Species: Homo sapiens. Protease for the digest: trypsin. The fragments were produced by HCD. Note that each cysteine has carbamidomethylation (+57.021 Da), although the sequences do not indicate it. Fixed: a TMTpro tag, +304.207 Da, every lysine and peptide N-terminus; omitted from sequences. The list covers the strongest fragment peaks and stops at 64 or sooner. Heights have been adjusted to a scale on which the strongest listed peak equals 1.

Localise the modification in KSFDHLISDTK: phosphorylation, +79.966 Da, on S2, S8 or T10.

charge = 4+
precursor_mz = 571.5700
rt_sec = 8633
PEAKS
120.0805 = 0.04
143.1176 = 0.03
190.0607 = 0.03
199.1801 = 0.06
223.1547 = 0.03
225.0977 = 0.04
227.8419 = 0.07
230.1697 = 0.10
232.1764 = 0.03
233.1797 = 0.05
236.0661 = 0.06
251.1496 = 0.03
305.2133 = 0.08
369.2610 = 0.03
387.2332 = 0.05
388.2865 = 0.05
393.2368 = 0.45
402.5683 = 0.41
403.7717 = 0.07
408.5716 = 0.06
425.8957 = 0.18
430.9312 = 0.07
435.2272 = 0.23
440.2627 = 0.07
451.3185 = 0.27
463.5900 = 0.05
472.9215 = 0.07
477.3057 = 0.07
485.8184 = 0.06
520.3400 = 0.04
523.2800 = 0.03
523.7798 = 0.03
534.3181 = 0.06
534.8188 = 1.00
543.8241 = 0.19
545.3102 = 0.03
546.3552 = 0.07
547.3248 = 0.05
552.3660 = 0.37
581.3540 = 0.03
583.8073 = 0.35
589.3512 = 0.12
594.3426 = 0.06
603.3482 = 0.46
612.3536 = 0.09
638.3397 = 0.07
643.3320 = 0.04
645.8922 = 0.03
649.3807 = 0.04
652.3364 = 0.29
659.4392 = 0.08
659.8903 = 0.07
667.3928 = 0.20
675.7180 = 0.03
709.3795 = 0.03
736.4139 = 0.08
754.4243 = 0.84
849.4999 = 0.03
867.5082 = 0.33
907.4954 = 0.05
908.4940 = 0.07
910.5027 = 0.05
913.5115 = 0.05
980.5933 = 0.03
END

KS(ph)FDHLISDTK, modified at S2. Agreement with b4++ at 583.8073, y4 at 754.4243 and y5 at 867.5082 is found for S2 but not for S8. There is a fit between y2 at 552.3660, b4++ at 583.8073 and y4 at 754.4243 and S2, and none between y2 at 552.3660, b4++ at 583.8073 and y4 at 754.4243 and T10.

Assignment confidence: 0.99
Annotation: 534.8188 [b4-H3PO4++], 754.4243 [y4], 603.3482 [b5-H3PO4++], 552.3660 [y2], 583.8073 [b4++], 867.5082 [y5], 652.3364 [b5++], 451.3185 [y1], 435.2272 [b5+++], 667.3928 [y3], 305.2133 [intact tag], 736.4139 [y4-H2O], 477.3057 [b3-H3PO4++], 472.9215 [b6+++], 659.8903 [b6-H3PO4++], 403.7717 [b2-H3PO4++], 649.3807 [y3-H2O], 120.0805 [immonium F], 643.3320 [b5-H2O++], 251.1496 [int(HL)], 980.5933 [y6], 849.4999 [y5-H2O], 369.2610 [b1++], 223.1547 [int(HL-CO)]